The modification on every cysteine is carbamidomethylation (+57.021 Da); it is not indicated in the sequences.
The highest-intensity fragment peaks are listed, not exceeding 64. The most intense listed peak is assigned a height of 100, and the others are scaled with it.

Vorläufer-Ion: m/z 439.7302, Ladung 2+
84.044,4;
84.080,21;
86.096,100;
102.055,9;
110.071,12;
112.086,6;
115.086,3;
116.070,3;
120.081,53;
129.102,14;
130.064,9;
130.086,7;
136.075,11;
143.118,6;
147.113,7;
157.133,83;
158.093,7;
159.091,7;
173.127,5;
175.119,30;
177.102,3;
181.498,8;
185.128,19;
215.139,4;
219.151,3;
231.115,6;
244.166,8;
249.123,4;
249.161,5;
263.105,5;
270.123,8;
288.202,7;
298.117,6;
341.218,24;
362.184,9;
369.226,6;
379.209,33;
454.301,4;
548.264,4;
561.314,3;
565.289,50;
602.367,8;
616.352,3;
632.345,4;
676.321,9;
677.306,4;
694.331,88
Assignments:
y1: 175.119
y3: 379.209
y4: 565.289
y5: 694.331
b2: 185.128
y1-NH3: 158.093
y3-NH3: 362.184
y4-NH3: 548.264
y5-H2O: 676.321
y5-NH3: 677.306
a2: 157.133
imm(E-H2O): 84.044
imm(L/I): 86.096
imm(E): 102.055
imm(R-NH3): 112.086
imm(F): 120.081
imm(W): 159.091
Possible peptides:
- AIEWGFR (0.99)
Chemical formula: C42H59N11O10 | Calculated mass: 877.4446 Da | Intensity explained: 70% | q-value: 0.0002 | Species: Toxoplasma gondii

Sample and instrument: Source organism: Toxoplasma gondii ME49. Conditions of this sample: strain: ME49; extract: in-gel tryptic digest. The proteins underwent trypsin digestion. Spectra were acquired on Orbitrap Eclipse.